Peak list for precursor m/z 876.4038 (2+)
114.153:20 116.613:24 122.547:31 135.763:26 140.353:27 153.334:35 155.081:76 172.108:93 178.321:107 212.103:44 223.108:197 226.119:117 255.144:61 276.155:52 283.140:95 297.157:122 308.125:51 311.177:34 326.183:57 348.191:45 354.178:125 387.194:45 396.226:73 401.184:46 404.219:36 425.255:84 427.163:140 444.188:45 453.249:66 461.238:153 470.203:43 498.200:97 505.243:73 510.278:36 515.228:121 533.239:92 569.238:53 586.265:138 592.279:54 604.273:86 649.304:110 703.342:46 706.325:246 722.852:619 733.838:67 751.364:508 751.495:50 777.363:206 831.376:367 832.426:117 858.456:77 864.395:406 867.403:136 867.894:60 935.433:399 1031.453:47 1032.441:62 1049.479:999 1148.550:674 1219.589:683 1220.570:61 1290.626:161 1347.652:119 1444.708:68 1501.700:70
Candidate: SYGPGAAVNASAGGMGQEK
ID confidence: 99%
Other possibilities: none in contention
PTMs: none | Calculated monoisotopic mass: 1750.7944 Da | Precursor error: -0.8 ppm | Bond coverage: 16 of 18 | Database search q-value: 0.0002 | Source protein: cAMP-dependent protein kinase regulatory subunit (FGENESH: predicted gene_6.472, A0A0K3CD72) | Protein's organism: Rhodotorula toruloides | Measured neutral mass: 1750.793 Da
Ion assignments: 1049.479 (y11), 1219.589 (y13), 1148.550 (y12), 722.852 (y16²⁺), 751.364 (y17²⁺), 864.395 (y9), 935.433 (y10), 706.325 (y7), 777.363 (y8), 223.108 (a2), 1290.626 (y14), 461.238 (y4), 586.265 (b7-H2O), 867.403 (precursor-H2O²⁺), 297.157 (internal PGAA), 515.228 (b6-H2O), 1347.652 (y15), 226.119 (internal PGA), 649.304 (y6), 283.140 (internal GPGA), 533.239 (b6), 604.273 (b7), 396.226 (internal PGAAV), 505.243 (a6), 1501.700 (y17), 1444.708 (y16), 1032.441 (y11-NH3), 867.894 (precursor-NH3²⁺), 592.279 (y5), 276.155 (y2), 308.125 (b3), 1031.453 (y11-H2O), 703.342 (b8), 387.194 (y3-NH3), 444.188 (b5-H2O), 212.103 (internal GPG), 404.219 (y3)

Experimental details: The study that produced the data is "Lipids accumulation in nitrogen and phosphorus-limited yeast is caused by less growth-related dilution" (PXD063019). Species in the dataset: Yarrowia lipolytica and Rhodotorula toruloides. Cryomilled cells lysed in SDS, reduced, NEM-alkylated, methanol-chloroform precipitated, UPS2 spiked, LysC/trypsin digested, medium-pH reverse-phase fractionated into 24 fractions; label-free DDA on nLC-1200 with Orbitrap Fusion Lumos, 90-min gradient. Recorded for this sample: strain: IFO0880; material: cells; method: label-free data-dependent acquisition, Orbitrap Fusion Lumos. The proteins had been digested by trypsin. Fragmentation was done with HCD.